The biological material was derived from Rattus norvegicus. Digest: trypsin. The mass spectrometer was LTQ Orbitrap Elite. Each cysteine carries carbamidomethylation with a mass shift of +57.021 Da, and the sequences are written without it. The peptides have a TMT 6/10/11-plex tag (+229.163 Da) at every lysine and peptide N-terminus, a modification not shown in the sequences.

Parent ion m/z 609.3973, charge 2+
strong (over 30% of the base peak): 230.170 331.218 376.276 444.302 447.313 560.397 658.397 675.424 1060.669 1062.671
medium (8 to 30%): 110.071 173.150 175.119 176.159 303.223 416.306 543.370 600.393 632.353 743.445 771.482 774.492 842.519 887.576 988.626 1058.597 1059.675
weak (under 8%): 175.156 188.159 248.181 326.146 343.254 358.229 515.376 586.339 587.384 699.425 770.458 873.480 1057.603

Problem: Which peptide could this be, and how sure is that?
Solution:
1. TLVDIAK, probability 0.98

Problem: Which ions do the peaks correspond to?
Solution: {"230.170": "whole tag", "658.397": "b4", "331.218": "b1", "560.397": "y3", "444.302": "b2", "376.276": "y1", "447.313": "y2", "675.424": "y4", "543.370": "b3", "774.492": "y5", "771.482": "b5", "303.223": "a1", "887.576": "y6", "842.519": "b6", "600.393": "prec-18(2+)", "416.306": "a2", "515.376": "a3"}

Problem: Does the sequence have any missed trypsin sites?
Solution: No site was missed.